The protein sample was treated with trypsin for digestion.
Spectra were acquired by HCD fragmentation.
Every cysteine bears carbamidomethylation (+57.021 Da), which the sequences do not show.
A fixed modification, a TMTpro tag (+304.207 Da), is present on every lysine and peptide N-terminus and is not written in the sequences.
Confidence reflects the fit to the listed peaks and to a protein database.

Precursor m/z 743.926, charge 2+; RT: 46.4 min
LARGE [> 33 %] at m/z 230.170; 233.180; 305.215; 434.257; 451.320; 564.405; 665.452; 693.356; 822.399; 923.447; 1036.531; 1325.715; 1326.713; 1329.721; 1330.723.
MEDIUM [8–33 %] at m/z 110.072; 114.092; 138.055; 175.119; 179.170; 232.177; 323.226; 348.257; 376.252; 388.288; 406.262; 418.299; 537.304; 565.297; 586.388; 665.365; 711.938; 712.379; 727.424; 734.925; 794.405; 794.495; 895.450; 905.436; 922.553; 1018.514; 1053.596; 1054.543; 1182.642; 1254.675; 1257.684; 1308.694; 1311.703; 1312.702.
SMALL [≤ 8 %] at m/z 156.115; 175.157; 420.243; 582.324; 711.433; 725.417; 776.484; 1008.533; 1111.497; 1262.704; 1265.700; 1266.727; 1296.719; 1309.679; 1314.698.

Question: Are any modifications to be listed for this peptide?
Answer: None.

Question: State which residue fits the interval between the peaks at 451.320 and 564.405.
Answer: The gap equals 113.085 and corresponds to leucine or isoleucine (L/I), which has a residue mass of 113.084.

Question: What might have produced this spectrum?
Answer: EMQETLK
Estimated probability: 99%
Next best: none

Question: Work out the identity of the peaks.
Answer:
y1+ 451.320
b1+ 434.257
b4+ 822.399
tag ion 305.215
b5+ 923.447
b6+ 1036.531
y3+ 665.452
y2+ 564.405
b3+ 693.356
b2+ 565.297
y4+ 794.495
y6+ 1053.596
a1+ 406.262
y5+ 922.553
a4+ 794.405
b5-H2O+ 905.436
b6-H2O+ 1018.514
a3+ 665.365
a5+ 895.450
precursor-H2O++ 734.925
a2+ 537.304
a6+ 1008.533
y4-H2O+ 776.484

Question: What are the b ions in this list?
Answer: b1, b2, b3, b4, b5 and b6.

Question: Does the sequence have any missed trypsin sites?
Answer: Zero.

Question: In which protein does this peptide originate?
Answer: Golgin subfamily A member 4 (GOLGA4, Q13439, Homo sapiens), residues 965 to 971.

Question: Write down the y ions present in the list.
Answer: y1, y2, y3, y4, y5 and y6.